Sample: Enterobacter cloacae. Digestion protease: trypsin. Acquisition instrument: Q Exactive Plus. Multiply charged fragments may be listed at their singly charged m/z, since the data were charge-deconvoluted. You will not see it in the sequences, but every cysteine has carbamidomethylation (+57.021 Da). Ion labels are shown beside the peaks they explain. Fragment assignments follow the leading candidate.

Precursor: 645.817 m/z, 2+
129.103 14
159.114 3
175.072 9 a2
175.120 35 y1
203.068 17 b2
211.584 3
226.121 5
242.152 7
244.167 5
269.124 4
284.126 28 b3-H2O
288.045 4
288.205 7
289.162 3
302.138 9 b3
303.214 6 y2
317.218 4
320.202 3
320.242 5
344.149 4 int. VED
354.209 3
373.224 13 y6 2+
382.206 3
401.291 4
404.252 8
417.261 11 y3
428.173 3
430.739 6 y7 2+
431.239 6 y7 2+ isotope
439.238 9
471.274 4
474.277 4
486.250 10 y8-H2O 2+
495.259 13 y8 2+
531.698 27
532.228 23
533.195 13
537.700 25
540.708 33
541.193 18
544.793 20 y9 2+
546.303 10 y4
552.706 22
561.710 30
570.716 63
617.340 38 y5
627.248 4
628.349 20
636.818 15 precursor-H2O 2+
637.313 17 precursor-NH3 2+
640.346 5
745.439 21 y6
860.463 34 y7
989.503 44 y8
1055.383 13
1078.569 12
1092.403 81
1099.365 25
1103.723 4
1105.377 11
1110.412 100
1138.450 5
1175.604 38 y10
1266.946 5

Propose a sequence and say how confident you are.
DSVEDKAENKR (prob. 0.99)

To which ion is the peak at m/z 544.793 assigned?
The m/z 544.793 peak is y9 2+, meaning the last 9 residues (VEDKAENKR), charge 2+.

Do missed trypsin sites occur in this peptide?
2, after K6 and K10.

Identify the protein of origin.
Glycogen synthase (glgA, A0A7H8ULP1), residues 268 to 278 (not unique: other genes encoding it, 1).

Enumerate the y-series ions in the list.
y1, y2, y3, y4, y5, y6, y7, y8, y9 and y10.